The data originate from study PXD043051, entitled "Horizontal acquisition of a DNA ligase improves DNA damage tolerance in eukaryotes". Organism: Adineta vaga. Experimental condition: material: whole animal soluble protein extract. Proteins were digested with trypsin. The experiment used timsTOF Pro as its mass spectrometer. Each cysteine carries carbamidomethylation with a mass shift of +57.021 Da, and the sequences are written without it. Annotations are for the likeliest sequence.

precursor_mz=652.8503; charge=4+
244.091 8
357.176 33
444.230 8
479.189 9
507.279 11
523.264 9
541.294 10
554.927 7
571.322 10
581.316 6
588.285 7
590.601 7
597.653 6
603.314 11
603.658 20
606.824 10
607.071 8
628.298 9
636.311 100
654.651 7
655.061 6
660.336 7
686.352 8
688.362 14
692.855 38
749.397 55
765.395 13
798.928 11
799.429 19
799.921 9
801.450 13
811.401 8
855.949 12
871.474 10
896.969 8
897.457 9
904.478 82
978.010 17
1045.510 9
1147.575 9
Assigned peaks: y8 1045.510, y8²⁺ 523.264, y10²⁺ +PE 636.311, y11²⁺ +L 692.855, y12²⁺ +L 749.397, y13²⁺ +V 798.928, y14²⁺ +N 855.949, y15²⁺ +P 904.478, y15³⁺ 603.314, y16²⁺ +F 978.010, y20⁴⁺ 606.824, b5 541.294, b7 +LF 801.450, y19-NH3²⁺ 1147.575, internal QD 244.091, internal IQD 357.176, internal PEHD 479.189, y20⁴⁺+i 607.071, y13²⁺+i 799.429
Possible sequences:
1. AIIQDLFPNVLLPEHDYGELRR (prob. 0.90)
Bond coverage: 10 of 21 | Measured neutral mass: 2607.372 Da | Residues the ladder does not order: A1-I2, I3-D5, P13-E14, H15-R22